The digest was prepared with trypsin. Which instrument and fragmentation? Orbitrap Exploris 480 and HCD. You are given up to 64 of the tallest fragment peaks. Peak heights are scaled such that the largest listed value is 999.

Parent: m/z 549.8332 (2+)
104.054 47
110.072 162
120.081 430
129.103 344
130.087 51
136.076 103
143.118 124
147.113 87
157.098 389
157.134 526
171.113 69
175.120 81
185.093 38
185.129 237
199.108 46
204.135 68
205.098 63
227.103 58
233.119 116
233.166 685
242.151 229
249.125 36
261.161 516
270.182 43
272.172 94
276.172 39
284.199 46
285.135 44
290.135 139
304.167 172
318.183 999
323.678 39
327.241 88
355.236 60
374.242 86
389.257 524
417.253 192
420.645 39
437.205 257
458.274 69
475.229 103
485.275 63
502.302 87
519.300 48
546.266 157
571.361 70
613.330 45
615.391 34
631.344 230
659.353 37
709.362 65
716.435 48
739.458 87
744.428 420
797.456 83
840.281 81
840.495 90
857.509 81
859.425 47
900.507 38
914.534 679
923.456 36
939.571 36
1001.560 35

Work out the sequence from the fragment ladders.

The 2+ precursor at m/z 549.8332 corresponds to a neutral mass of 1097.652 Da.

From the C-terminus, the y series, with water plus one proton (19.018) as its origin:
y1 147.113: +128.095 = K
y2 204.135: +57.022 = G
y4 374.242: +170.107 = a gap (could be A + V, or G + L/I, in either order)
y5 502.302: +128.060 = Q
y6 631.344: +129.042 = E
y7 744.428: +113.084 = L/I
y8 857.509: +113.081 = L/I
y9 914.534: +57.025 = G
Going from the last y ion to the whole peptide (MH+): 184.13 = a gap (could be A + L/I, in either order)

Here is the b series, read from the N-terminus and starting from a proton (1.007):
b2 185.129: +184.122 = a gap (could be A + L/I, in either order)
b3 242.151: +57.022 = G
b4 355.236: +113.085 = L/I

Reading, N- to C-terminus: (184.122 Da)GLLEQ(170.107 Da)GK (unresolved stretches are given as masses). I and L are not distinguished.

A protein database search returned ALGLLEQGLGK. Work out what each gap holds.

184.122: AL, 184.121 by calculation
170.107: GL, 170.106 by calculation
Its calculated mass is 1097.644 Da, and the precursor gives 1097.652.

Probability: 0.98
Fragment assignments:
ion	m/z
y1-H2O	129.103
y1-NH3	130.087
y1	147.113
a2	157.134
b2	185.129
y2	204.135
b3	242.151
internal LGL	284.199
a4	327.241
b4	355.236
y4	374.242
y5-NH3	485.275
y5	502.302
y6-H2O	613.330
y6	631.344
y7	744.428
y8	857.509
y9	914.534
Likely also present: RSTILPEMVGLTFAVHNGKK, charge 4, m/z 550.31; its peaks: b4 458.274, b5 571.361, b7 797.456, y8 900.507, y9 1001.560